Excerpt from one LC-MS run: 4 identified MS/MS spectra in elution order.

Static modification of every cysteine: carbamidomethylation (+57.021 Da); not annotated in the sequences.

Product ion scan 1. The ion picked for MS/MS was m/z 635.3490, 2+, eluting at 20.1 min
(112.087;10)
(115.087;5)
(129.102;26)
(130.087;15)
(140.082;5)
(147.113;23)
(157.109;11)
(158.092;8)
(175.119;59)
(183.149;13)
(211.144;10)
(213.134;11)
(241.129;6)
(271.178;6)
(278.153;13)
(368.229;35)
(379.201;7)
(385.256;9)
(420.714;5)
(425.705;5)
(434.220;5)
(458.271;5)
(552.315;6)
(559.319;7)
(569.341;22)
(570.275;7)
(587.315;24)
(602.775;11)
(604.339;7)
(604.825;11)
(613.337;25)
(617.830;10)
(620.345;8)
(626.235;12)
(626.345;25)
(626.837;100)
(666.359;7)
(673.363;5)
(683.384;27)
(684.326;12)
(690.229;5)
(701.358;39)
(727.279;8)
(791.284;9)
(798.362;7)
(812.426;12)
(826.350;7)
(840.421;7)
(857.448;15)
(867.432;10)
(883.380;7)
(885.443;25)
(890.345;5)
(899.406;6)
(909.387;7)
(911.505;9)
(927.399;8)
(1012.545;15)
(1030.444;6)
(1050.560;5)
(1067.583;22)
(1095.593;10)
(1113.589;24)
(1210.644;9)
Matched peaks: 175.119 is y1; 385.256 is y3; 569.341 is y5; 683.384 is y6; 812.426 is y7; 1012.545 is y9; 1113.589 is y10; 458.271 is b4; 587.315 is b5; 701.358 is b6; 885.443 is b8; 157.109 is y1-H2O; 158.092 is y1-NH3; 271.178 is y2-NH3; 368.229 is y3-NH3; 552.315 is y5-NH3; 666.359 is y6-NH3; 241.129 is b2-NH3; 684.326 is b6-NH3; 867.432 is b8-H2O; 434.220 is b8-H2O^2+; 559.319 is a5; 673.363 is a6; 857.448 is a8; 626.345 is parent-H2O^2+; 626.837 is parent-NH3^2+; 183.149 is int. PI-CO; 211.144 is int. PI; 112.087 is R-NH3 immonium
Proposed sequence: RTTVENPSPIR (confidence 99%)

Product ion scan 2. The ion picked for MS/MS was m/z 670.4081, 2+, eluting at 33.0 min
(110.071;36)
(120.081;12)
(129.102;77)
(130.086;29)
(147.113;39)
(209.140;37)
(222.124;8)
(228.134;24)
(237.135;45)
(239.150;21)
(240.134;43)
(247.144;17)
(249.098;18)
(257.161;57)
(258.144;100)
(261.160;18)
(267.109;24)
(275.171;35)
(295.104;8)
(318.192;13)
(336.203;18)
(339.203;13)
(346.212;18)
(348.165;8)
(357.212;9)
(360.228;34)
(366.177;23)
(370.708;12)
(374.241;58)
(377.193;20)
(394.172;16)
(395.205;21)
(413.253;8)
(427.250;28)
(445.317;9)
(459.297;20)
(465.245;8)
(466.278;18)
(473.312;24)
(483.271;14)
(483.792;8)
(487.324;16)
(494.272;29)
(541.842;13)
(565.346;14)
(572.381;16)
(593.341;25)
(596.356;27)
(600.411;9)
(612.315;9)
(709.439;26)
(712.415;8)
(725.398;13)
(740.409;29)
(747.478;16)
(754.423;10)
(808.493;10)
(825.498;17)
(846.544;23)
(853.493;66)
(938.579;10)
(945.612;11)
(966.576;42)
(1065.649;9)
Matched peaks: 147.113 is y1; 275.171 is y2; 374.241 is y3; 487.324 is y4; 600.411 is y5; 747.478 is y6; 846.544 is y7; 945.612 is y8; 473.312 is y8^2+; 541.842 is y9^2+; 258.144 is b2; 395.205 is b3; 494.272 is b4; 593.341 is b5; 740.409 is b6; 370.708 is b6^2+; 853.493 is b7; 427.250 is b7^2+; 966.576 is b8; 483.792 is b8^2+; 1065.649 is b9; 129.102 is y1-H2O; 130.086 is y1-NH3; 257.161 is y2-H2O; 357.212 is y3-NH3; 240.134 is b2-H2O; 377.193 is b3-H2O; 466.278 is a4; 565.346 is a5; 712.415 is a6; 825.498 is a7; 938.579 is a8; 209.140 is int. HV-CO; 228.134 is int. VQ; 237.135 is int. HV; 247.144 is int. VF; 249.098 is int. EH-H2O; 261.160 is int. FL; 267.109 is int. EH; 336.203 is int. HVV; 346.212 is int. VVF; 348.165 is int. EHV-H2O; 360.228 is int. VFL; 366.177 is int. EHV; 459.297 is int. VVFL; 465.245 is int. EHVV; 483.271 is int. HVVF; 110.071 is H immonium; 120.081 is F immonium
Proposed sequence: KEHVVFLIVQK (confidence 99%)

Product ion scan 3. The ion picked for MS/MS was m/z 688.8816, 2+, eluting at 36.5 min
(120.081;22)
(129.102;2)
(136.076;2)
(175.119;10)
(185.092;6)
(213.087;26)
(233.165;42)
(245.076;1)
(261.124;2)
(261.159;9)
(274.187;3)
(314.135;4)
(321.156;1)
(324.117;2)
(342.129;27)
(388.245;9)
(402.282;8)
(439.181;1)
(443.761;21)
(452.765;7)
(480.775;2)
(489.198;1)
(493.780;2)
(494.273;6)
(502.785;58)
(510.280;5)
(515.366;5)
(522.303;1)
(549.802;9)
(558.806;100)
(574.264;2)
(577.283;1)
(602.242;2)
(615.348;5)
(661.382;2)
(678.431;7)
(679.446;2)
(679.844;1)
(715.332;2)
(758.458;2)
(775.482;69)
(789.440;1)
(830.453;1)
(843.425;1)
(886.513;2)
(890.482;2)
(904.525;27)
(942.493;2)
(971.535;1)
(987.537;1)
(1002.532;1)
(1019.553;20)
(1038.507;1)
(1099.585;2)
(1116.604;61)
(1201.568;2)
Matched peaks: 175.119 is y1; 274.187 is y2; 402.282 is y3; 515.366 is y4; 678.431 is y5; 775.482 is y6; 388.245 is y6^2+; 904.525 is y7; 452.765 is y7^2+; 1019.553 is y8; 510.280 is y8^2+; 1116.604 is y9; 558.806 is y9^2+; 615.348 is y10^2+; 261.159 is b2; 758.458 is y6-NH3; 886.513 is y7-H2O; 443.761 is y7-H2O^2+; 1002.532 is y8-NH3; 1099.585 is y9-NH3; 549.802 is y9-H2O^2+; 233.165 is a2; 185.092 is int. PD-CO; 213.087 is int. PD; 245.076 is int. DE; 261.124 is int. PY; 324.117 is int. PDE-H2O; 342.129 is int. PDE; 439.181 is int. PDEP; 602.242 is int. PDEPY; 715.332 is int. PDEPYI; 120.081 is F immonium; 136.076 is Y immonium
Proposed sequence: FLPDEPYIKVR (confidence 99%)

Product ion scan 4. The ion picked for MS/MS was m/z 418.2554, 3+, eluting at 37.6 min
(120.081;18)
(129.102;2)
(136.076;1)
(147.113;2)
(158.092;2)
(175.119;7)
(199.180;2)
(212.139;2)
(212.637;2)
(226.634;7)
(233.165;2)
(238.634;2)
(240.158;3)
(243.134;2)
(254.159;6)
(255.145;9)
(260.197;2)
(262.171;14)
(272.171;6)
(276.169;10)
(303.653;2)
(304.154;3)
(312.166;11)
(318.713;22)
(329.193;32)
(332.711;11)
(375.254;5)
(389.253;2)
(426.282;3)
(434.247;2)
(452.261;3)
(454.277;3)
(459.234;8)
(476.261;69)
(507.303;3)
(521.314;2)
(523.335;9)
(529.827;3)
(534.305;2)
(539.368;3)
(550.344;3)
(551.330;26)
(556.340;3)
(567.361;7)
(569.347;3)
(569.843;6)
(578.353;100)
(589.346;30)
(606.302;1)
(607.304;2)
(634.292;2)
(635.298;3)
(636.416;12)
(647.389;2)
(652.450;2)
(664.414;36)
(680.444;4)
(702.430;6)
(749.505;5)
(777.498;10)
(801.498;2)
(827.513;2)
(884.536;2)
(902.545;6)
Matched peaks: 175.119 is y1; 272.171 is y2; 329.193 is y3; 476.261 is y4; 238.634 is y4^2+; 589.346 is y5; 702.430 is y6; 801.498 is y7; 902.545 is y8; 529.827 is y9^2+; 578.353 is y10^2+; 452.261 is b4; 226.634 is b4^2+; 551.330 is b5; 276.169 is b5^2+; 664.414 is b6; 332.711 is b6^2+; 777.498 is b7; 389.253 is b7^2+; 158.092 is y1-NH3; 255.145 is y2-NH3; 312.166 is y3-NH3; 459.234 is y4-NH3; 884.536 is y8-H2O; 521.314 is y9-NH3^2+; 569.347 is y10-H2O^2+; 569.843 is y10-NH3^2+; 434.247 is b4-H2O; 534.305 is b5-NH3; 647.389 is b6-NH3; 454.277 is b8-NH3^2+; 523.335 is a5; 636.416 is a6; 749.505 is a7; 567.361 is int. PRTVL; 680.444 is int. PRTVLL; 120.081 is F immonium
Proposed sequence: PPRTVLLFGPR (confidence 99%)

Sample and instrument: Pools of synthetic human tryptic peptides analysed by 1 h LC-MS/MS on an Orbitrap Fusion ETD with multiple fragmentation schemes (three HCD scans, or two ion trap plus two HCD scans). Recorded for this sample: run type: standard. Precursor fragmentation: HCD. Sample: chemically synthesised peptides.